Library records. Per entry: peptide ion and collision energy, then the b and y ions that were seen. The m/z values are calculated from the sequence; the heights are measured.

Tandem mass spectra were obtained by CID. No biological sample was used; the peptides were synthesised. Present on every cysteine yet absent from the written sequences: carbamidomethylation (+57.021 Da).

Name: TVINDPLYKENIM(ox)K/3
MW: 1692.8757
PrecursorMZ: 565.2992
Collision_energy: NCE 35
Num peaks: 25
201.12 6 b2
294.15 1 y2
314.21 1 b3
325.66 1 y5++
389.71 1 y6++
407.23 1 y3
428.25 1 b4
471.24 1 y7++
521.28 1 y4
543.28 2 b5
576.31 7 y9++
587.31 1 b10++
633.82 2 y10++
644.33 1 b11++
650.32 1 y5
690.85 11 y11++
700.87 1 b12++
747.39 100 y12++
753.41 1 b7
778.41 1 y6
796.92 1 y13++
916.48 1 b8
941.48 1 y7
1044.57 1 b9
1151.61 1 y9

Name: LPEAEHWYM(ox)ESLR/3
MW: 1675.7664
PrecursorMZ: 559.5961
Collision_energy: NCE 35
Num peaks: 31
175.12 1 y1
188.12 1 y3++
211.14 3 b2
288.20 1 y2
326.16 1 y5++
339.17 1 b6++
340.19 2 b3
375.24 6 y3
407.69 2 y6++
411.22 1 b4
432.21 5 b7++
500.73 27 y7++
504.28 6 y4
513.74 4 b8++
540.27 2 b5
569.26 4 y8++
587.26 3 b9++
633.78 3 y9++
651.31 11 y5
669.30 21 y10++
677.33 9 b6
695.29 1 b11++
733.82 64 y11++
782.35 100 y12++
814.38 8 y6
863.40 1 b7
1000.46 2 y7
1026.47 1 b8
1137.51 1 y8
1337.59 1 y10
1389.58 1 b11

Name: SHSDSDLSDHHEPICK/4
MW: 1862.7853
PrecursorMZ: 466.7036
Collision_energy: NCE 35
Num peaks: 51
147.11 1 y1
214.08 1 b4++
225.10 9 b2
257.60 1 b5++
259.14 9 y4++
307.14 9 y2
307.49 9 y7+++
312.13 1 b3
315.11 5 b6++
323.67 1 y5++
345.83 1 y8+++
361.14 1 b10+++
371.65 6 b7++
374.84 7 y9+++
392.19 3 y6++
406.83 10 b11+++
412.53 63 y10+++
415.17 3 b8++
420.23 2 y3
427.16 4 b4
449.84 26 b12+++
450.88 6 y11+++
460.72 12 y7++
479.89 4 y12+++
514.19 4 b5
517.28 16 y4
518.23 22 y13+++
518.24 22 y8++
519.89 1 b14+++
541.21 9 b10++
547.24 28 y14+++
561.75 100 y9++
573.23 2 b15+++
592.93 1 y15+++
609.74 9 b11++
618.30 17 y10++
629.22 54 b6
646.32 1 y5
674.26 6 b12++
675.81 4 y11++
719.33 4 y12++
722.79 1 b13++
742.30 5 b7
779.33 1 b14++
783.38 2 y6
829.33 1 b8
859.35 1 b15++
920.44 1 y7
944.36 1 b9
1035.47 1 y8
1081.42 1 b10

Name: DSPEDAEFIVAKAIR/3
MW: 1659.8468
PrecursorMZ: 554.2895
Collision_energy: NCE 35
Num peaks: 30
175.12 1 y1
203.07 1 b2
244.17 1 y4++
279.69 1 y5++
288.20 1 y2
300.12 1 b3
329.22 2 y6++
359.24 1 y3
385.77 1 y7++
429.16 1 b4
459.30 2 y8++
487.34 100 y4
523.82 5 y9++
544.19 1 b5
558.37 1 y5
559.34 4 y10++
615.23 1 b6
616.85 6 y11++
651.81 1 b12++
657.44 1 y6
681.37 3 y12++
687.33 1 b13++
729.90 28 y13++
743.87 1 b14++
744.27 1 b7
770.52 1 y7
891.34 1 b8
917.59 1 y8
1004.42 1 b9
1117.67 1 y10

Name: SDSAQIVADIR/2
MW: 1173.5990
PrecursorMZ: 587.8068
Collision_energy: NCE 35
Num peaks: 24
175.12 4 y1
203.07 3 b2
287.17 2 y5++
288.20 37 y2
290.10 6 b3
361.14 6 b4
403.23 33 y3
407.74 4 y7++
443.26 3 y8++
474.27 63 y4
486.78 10 y9++
489.19 18 b5
544.29 3 y10++
573.34 100 y5
602.28 31 b6
686.42 59 y6
701.35 42 b7
772.38 48 b8
814.48 37 y7
885.52 9 y8
887.41 26 b9
972.55 6 y9
1000.49 14 b10
1087.57 1 y10

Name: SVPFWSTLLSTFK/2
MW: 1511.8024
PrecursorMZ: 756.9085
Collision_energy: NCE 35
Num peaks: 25
284.16 1 b3
294.18 1 y2
395.23 1 y3
431.23 1 b4
448.76 1 y8++
482.26 1 y4
541.80 1 y9++
595.34 1 y5
615.33 1 y10++
617.31 1 b5
663.86 100 y11++
704.34 1 b6
708.43 1 y6
713.39 1 y12++
805.39 1 b7
809.48 2 y7
896.51 3 y8
918.47 1 b8
1031.56 1 b9
1082.59 2 y9
1118.59 1 b10
1219.64 1 b11
1229.66 1 y10
1326.71 3 y11
1366.70 1 b12

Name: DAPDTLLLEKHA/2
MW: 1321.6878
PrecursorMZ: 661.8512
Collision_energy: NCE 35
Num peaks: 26
187.07 1 b2
227.11 7 y2
284.12 1 b3
355.21 5 y3
399.15 1 b4
412.26 1 y7++
462.78 6 y8++
484.25 6 y4
500.20 1 b5
520.29 1 y9++
568.82 100 y10++
597.34 11 y5
604.34 38 y11++
613.28 3 b6
617.33 8 b11++
710.42 12 y6
726.37 3 b7
823.50 5 y7
839.45 3 b8
924.55 6 y8
968.49 5 b9
1039.58 2 y9
1096.59 1 b10
1136.63 4 y10
1207.67 1 y11
1233.65 1 b11

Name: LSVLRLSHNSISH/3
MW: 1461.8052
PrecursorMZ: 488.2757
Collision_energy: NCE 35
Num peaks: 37
156.08 9 y1
201.12 7 b2
222.12 1 y4++
243.11 8 y2
279.14 1 y5++
285.19 1 b5++
300.19 1 b3
341.73 1 b6++
347.67 5 y6++
356.19 3 y3
385.25 2 b7++
391.18 2 y7++
413.28 1 b4
443.22 9 y4
447.73 2 y8++
453.78 12 b8++
510.80 10 b9++
525.78 7 y9++
554.32 8 b10++
557.27 16 y5
569.38 4 b5
582.32 20 y10++
610.86 5 b11++
631.85 49 y11++
654.38 30 b12++
675.37 100 y12++
682.46 3 b6
694.33 4 y6
769.49 6 b7
781.36 2 y7
894.44 1 y8
906.55 1 b8
1020.59 2 b9
1050.54 1 y9
1107.63 3 b10
1163.63 1 y10
1262.70 1 y11

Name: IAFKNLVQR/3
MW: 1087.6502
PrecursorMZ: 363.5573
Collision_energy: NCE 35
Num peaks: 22
152.09 1 y2++
175.12 7 y1
185.13 9 b2
201.63 1 y3++
230.65 1 b4++
258.17 1 y4++
303.18 8 y2
315.19 1 y5++
332.20 1 b3
344.21 3 b6++
393.75 3 b7++
402.25 4 y3
452.77 100 y7++
457.78 6 b8++
460.29 1 b4
488.29 25 y8++
515.33 7 y4
574.33 1 b5
629.37 1 y5
687.42 2 b6
757.47 1 y6
914.55 1 b8

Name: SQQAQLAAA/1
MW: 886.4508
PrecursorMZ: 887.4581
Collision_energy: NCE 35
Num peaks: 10
344.16 1 b3
345.21 1 y4
415.19 2 b4
473.27 2 y5
543.25 5 b5
544.31 1 y6
656.34 24 b6
672.37 3 y7
727.37 54 b7
798.41 100 b8

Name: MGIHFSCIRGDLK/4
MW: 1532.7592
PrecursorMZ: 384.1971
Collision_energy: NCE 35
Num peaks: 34
147.11 1 y1
188.12 1 y3++
189.07 1 b2
220.11 1 b4++
234.48 1 y6+++
260.20 17 y2
293.64 1 b5++
294.68 1 y5++
302.15 1 b3
337.16 1 b6++
368.18 2 b9+++
411.55 5 y10+++
417.18 1 b7++
425.53 40 b11+++
431.23 1 y7++
432.25 1 y4
439.21 1 b4
449.24 2 y11+++
463.23 1 b12+++
468.25 100 y12+++
473.72 1 b8++
474.75 2 y8++
548.28 3 y9++
580.28 1 b10++
586.28 1 b5
588.35 1 y5
616.81 1 y10++
637.79 1 b11++
673.31 1 b6
673.36 1 y11++
694.33 1 b12++
833.34 1 b7
861.46 1 y7
948.49 1 y8

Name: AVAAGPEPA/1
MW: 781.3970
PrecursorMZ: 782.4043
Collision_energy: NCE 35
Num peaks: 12
242.15 1 b3
313.19 1 b4
316.15 1 y3
370.21 5 b5
413.20 26 y4
467.26 2 b6
470.22 39 y5
541.26 100 y6
596.30 91 b7
612.30 51 y7
693.36 6 b8
711.37 1 y8

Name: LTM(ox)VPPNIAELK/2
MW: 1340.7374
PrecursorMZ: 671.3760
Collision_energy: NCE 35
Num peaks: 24
215.14 1 b2
260.20 1 y2
344.21 4 y6++
362.17 15 b3
389.24 1 y3
441.26 3 y8++
460.28 2 y4
461.24 28 b4
558.30 3 b5
564.31 16 y10++
573.36 1 y5
614.83 7 y11++
655.35 1 b6
687.40 1 y6
769.39 1 b7
784.46 3 y7
881.51 100 y8
882.48 46 b8
953.51 1 b9
980.58 12 y9
1082.56 2 b10
1127.61 2 y10
1195.64 2 b11
1228.66 1 y11